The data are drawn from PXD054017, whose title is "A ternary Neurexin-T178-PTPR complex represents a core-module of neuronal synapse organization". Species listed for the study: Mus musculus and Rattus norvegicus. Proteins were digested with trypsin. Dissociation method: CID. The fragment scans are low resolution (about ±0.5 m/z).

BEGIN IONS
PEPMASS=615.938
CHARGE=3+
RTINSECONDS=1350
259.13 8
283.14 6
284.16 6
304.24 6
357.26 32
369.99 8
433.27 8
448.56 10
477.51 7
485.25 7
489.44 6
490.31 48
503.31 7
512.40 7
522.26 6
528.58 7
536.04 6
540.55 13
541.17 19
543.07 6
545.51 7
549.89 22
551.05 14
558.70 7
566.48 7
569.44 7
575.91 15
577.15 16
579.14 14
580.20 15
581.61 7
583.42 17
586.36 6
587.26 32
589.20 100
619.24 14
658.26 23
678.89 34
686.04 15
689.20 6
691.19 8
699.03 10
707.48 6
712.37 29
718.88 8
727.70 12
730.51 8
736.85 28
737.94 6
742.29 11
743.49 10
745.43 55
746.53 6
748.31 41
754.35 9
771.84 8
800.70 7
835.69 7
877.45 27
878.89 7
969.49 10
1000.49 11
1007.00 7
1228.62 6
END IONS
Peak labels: {"304.24": "y2+", "433.27": "y3+", "490.31": "y4+", "619.24": "y5+", "748.31": "y6+", "877.45": "y7+", "503.31": "y8++", "745.43": "y12++", "357.26": "b3+", "583.42": "b5+", "712.37": "b6+", "969.49": "b8+", "485.25": "b8++", "549.89": "b9++", "678.89": "b11++", "707.48": "b12++", "771.84": "b13++"}
Top candidate: KVEPEEEQEEEGEER (confidence 99%)
Mods: none
Formula: C74H116N20O35
Calculated monoisotopic mass: 1844.7912 Da
Intensity explained: 40%
Source protein: Ankrd35 protein (Ankrd35, A6H648)
Observed mass: 1844.792 Da